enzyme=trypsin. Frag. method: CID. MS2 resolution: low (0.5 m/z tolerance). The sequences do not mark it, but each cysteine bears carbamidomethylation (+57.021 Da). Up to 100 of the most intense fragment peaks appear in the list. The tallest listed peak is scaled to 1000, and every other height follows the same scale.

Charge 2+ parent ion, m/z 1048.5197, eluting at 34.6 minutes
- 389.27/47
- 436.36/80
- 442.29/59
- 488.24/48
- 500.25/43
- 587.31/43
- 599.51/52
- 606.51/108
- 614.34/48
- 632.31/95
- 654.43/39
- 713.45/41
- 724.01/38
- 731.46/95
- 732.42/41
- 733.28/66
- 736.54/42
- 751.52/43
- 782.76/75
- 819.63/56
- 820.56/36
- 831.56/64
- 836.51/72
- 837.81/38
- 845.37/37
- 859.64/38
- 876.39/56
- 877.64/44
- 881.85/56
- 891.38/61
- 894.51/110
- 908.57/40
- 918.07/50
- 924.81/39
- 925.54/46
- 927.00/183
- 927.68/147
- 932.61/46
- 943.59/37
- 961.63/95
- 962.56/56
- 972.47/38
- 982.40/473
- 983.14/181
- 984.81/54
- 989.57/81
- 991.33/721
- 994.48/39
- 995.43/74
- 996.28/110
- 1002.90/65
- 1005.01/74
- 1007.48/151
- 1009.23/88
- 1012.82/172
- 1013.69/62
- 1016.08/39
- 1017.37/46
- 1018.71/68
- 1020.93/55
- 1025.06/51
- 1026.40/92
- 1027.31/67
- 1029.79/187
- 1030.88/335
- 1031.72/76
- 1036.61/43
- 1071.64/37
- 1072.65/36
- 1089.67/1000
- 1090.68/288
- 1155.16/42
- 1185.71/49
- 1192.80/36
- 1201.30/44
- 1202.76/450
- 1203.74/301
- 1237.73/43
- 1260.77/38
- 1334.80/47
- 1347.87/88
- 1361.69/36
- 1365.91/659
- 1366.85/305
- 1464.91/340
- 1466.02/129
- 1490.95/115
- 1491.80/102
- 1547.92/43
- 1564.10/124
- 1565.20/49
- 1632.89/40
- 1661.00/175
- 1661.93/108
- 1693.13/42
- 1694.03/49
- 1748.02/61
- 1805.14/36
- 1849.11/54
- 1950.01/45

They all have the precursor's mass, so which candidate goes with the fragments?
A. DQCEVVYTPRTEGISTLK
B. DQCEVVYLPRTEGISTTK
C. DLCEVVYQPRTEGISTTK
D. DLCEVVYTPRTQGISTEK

DQCEVVYLPRTEGISTTK, choice B.

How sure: firm
Interpreted peaks:
| m/z | ion |
|---|---|
| 436.36 | y4 |
| 606.51 | y6 |
| 614.34 | b5-H2O |
| 632.31 | b5 |
| 713.45 | b6-H2O |
| 731.46 | b6 |
| 732.42 | b6 isotope |
| 733.28 | y13 2+ |
| 782.76 | y14 2+ |
| 819.63 | y8-NH3 |
| 820.56 | y8-NH3 isotope |
| 836.51 | y8 |
| 876.39 | b7-H2O |
| 877.64 | b7-NH3 |
| 894.51 | b7 |
| 927.00 | y16 2+ |
| 982.40 | y17-H2O 2+ |
| 989.57 | b8-H2O |
| 991.33 | y17 2+ |
| 1007.48 | b8 |
| 1071.64 | y10-H2O |
| 1089.67 | y10 |
| 1090.68 | y10 isotope |
| 1185.71 | y11-NH3 |
| 1202.76 | y11 |
| 1203.74 | y11 isotope |
| 1260.77 | b10 |
| 1347.87 | y12-H2O |
| 1361.69 | b11 |
| 1365.91 | y12 |
| 1366.85 | y12 isotope |
| 1464.91 | y13 |
| 1466.02 | y13 isotope |
| 1490.95 | b12 |
| 1491.80 | b12 isotope |
| 1547.92 | b13 |
| 1564.10 | y14 |
| 1565.20 | y14 isotope |
| 1661.00 | b14 |
| 1661.93 | b14 isotope |
| 1693.13 | y15 |
| 1694.03 | y15 isotope |
| 1748.02 | b15 |
| 1849.11 | b16 |
| 1950.01 | b17 |